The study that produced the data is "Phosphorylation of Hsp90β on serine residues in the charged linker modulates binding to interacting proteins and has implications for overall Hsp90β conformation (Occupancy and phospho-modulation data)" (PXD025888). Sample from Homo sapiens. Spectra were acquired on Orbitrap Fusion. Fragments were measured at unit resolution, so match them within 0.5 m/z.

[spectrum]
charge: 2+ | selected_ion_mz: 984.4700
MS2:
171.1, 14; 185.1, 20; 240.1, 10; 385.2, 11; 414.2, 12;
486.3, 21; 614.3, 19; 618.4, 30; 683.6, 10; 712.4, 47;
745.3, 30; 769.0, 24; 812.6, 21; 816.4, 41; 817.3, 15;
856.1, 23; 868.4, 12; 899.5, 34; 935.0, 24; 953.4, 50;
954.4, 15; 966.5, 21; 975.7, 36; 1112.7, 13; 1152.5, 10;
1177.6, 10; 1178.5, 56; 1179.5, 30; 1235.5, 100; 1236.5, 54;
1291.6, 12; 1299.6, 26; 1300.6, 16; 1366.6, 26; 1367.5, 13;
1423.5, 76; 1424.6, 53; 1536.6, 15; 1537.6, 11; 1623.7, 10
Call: VASSSLGMGPQHAMQTAER[Label:13C(6)15N(4)] (prob. 0.99)
Modified residues: a heavy SILAC label on R19
Mass error: +1.3 ppm
Matched intensity: 89%
From protein: DNA topoisomerase 3-beta-1 (TOP3B, O95985)
Precursor neutral mass: 1966.925 Da
Order not fixed by the main ion series: P10-Q11, A17-E18
Annotated peaks: b2 at 171.1; y1 at 185.1; b3-H2O at 240.1; y3 at 385.2; b5-H2O at 414.2; y4 at 486.3; y5 at 614.3; y11^2 at 618.4; y13^2 at 712.4; y6 at 745.3; y14^2 at 769.0; y15^2 at 812.6; y7 at 816.4; y7 iso1 at 817.3; y16^2 at 856.1; y17^2 at 899.5; y18^2 at 935.0; y8 at 953.4; y8 iso1 at 954.4; p-H2O^2 at 975.7; b12 at 1152.5; y10 at 1178.5; y10 iso1 at 1179.5; y11 at 1235.5; y11 iso1 at 1236.5; y12 at 1366.6; y12 iso1 at 1367.5; y13 at 1423.5; y13 iso1 at 1424.6; y14 at 1536.6; y14 iso1 at 1537.6; y15 at 1623.7